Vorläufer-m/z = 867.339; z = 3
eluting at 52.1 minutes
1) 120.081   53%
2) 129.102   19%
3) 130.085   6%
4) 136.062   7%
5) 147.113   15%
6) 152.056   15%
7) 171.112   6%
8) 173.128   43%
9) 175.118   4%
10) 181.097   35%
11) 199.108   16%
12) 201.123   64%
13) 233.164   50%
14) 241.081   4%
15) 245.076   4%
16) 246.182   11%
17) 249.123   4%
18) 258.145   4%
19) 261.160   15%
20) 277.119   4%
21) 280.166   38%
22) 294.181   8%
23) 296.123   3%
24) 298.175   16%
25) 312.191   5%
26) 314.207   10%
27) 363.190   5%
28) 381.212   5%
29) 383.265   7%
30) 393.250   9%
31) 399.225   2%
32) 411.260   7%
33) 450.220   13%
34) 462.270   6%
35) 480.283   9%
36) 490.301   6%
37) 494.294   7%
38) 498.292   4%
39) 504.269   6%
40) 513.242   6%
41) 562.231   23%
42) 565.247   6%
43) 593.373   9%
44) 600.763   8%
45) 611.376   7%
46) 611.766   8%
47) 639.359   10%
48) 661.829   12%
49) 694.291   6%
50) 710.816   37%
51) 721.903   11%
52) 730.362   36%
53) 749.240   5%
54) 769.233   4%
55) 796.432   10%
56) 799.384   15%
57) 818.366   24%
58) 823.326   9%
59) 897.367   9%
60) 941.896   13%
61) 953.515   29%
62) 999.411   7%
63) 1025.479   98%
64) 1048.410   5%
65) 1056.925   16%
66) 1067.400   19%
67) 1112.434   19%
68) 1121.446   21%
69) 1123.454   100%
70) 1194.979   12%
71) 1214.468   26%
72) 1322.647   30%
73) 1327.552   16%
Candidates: {"LFEDDDS(ph)NEKLFDEEEDSSEK": "confident"}
Modifications: phosphorylation on S7 | Chemical formula: C105H155N24O51P | Matched intensity: 27% | Precursor neutral mass: 2598.995 Da | Order taken from the database: L1-F2, E3-K10, D13-E14, S19-E20
Assignments: [(147.11, "y1"), (363.19, "y3"), (450.22, "y4"), (565.25, "y5"), (694.29, "y6"), (823.33, "y7"), (1067.40, "y9"), (1214.47, "y10"), (1327.55, "y11"), (261.16, "b2"), (129.10, "y1-H2O"), (130.09, "y1-NH3"), (258.15, "y2-H2O"), (941.90, "y16-H3PO4++"), (999.41, "y17-H3PO4++"), (1056.93, "y18-H3PO4++"), (1121.45, "y19-H3PO4++"), (1194.98, "y20-H3PO4++"), (233.16, "a2"), (120.08, "immonium F")]

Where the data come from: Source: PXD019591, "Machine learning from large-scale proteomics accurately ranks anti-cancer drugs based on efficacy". The sample under study is from Homo sapiens. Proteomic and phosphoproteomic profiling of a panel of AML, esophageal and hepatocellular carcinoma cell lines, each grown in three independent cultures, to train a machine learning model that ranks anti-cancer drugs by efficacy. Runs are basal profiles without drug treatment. The sample: material: cancer cell line. The protease used was trypsin. Recorded on Q Exactive Plus.